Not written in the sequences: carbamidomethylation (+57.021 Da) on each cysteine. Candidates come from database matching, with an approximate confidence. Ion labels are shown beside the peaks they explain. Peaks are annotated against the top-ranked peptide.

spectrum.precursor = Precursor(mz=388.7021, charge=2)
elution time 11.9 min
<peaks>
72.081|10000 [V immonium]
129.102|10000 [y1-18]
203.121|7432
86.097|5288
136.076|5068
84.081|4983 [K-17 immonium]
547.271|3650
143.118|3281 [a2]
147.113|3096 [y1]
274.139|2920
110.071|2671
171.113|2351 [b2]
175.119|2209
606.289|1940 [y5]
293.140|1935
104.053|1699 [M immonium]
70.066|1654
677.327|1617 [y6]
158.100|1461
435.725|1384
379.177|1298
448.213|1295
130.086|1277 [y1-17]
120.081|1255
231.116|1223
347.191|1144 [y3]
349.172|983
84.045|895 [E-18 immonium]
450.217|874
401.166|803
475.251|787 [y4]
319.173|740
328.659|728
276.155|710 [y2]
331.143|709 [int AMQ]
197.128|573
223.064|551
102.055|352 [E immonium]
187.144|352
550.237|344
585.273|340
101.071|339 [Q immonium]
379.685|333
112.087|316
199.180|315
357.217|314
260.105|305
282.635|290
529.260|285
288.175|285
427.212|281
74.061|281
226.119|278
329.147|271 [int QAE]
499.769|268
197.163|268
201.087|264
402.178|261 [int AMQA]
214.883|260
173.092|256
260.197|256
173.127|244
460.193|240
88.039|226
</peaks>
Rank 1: VAMQAEK
ID confidence: confident
Modifications: none | Molecular formula: C32H57N9O11S | Monoisotopic mass: 775.3898 Da | Share of listed intensity explained: 46% | Cleavages seen: 6 of 6 | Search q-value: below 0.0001 | Organism: Nasonia vitripennis

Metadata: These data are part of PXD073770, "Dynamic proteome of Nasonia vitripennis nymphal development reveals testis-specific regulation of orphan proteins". Organism of origin: Nasonia vitripennis. The peptides result from digestion with trypsin. Data were collected on Q Exactive HF.